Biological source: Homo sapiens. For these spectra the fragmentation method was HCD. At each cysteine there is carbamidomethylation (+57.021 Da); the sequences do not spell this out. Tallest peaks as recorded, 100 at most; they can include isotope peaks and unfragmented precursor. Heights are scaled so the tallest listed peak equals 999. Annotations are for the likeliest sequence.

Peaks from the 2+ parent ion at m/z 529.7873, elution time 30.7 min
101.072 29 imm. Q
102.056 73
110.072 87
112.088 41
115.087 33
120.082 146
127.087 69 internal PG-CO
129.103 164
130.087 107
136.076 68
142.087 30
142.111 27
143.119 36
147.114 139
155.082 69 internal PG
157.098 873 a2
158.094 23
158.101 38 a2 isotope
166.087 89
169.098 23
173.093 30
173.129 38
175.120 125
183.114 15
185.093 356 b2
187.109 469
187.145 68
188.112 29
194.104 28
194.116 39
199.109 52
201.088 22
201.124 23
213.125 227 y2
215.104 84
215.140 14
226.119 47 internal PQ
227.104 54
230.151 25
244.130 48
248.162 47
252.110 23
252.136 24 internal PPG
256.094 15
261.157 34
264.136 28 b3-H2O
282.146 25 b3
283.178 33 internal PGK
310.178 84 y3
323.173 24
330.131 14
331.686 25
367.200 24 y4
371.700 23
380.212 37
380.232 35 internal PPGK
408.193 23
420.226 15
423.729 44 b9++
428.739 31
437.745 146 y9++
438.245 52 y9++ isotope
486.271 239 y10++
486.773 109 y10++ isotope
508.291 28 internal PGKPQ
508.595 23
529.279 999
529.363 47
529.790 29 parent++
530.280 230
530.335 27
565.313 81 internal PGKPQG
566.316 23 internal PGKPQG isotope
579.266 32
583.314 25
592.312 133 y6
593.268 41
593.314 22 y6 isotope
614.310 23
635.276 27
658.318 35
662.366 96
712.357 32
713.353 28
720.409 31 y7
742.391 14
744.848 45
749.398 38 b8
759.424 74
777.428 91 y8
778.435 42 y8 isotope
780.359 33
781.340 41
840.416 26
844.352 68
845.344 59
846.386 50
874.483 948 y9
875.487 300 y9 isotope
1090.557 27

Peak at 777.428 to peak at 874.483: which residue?
A difference of 97.055 is observed; it matches proline (P), residue mass 97.053.

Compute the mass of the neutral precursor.
1057.560 Da, i.e. (m/z − 1.00728) × 2.

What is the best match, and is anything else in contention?
* SPPGKPQGPPP 0.99

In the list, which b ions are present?
b2, b3, b8 and b9.

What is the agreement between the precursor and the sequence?
Using the theoretical m/z of 529.7851, one obtains an error of +4.2 ppm.

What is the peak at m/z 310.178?
The ion y3 gives the peak at m/z 310.178; it corresponds to the last 3 residues (PPP), charge 1+.

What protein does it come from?
Basic salivary proline-rich protein 2 (PRB2, P02812), residues 52 to 62 (other genes whose proteins hold it: 1).